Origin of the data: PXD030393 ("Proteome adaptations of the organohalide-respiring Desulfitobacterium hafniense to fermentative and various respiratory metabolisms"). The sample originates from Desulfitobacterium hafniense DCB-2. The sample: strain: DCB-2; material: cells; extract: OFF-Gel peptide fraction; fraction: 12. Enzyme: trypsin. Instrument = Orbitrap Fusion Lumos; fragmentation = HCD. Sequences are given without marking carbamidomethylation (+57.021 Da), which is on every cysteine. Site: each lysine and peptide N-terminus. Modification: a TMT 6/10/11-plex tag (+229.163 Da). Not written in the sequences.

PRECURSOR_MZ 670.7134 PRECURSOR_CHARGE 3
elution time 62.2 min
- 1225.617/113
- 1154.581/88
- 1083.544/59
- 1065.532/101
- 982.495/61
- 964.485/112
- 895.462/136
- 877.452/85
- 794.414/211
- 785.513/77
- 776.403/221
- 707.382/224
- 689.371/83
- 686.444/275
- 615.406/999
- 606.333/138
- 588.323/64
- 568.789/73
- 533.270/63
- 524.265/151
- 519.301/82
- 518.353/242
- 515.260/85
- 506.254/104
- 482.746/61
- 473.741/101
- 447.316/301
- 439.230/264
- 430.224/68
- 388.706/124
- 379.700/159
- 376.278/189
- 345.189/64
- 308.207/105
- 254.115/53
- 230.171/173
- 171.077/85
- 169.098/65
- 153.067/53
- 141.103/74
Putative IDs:
* TSTSTSTSTAAVAPAAK	0.99
Formula: C79[13C]8H150N20[15N]2O31
Theoretical neutral mass: 2009.1046 Da
Mass error: +6.8 ppm
Intensity explained: 74%
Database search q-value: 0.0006
Protein match: Peptidoglycan-binding LysM (Dhaf_2242, B8FSR2)
Protein positions: 123-139
Species: Desulfitobacterium hafniense
Fragment ions: y1 (376.278), y2 (447.316), y3 (518.353), y4 (615.406), y4++ (308.207), y5 (686.444), y6 (785.513), b3 (519.301), b4 (606.333), b5 (707.382), b6 (794.414), b7 (895.462), b8 (982.495), b9 (1083.544), b10 (1154.581), b11 (1225.617), b4-H2O (588.323), b5-H2O (689.371), b6-H2O (776.403), b7-H2O (877.452), b8-H2O (964.485), b9-H2O (1065.532), AP-CO internal (141.103), AP internal (169.098), whole tag (230.171)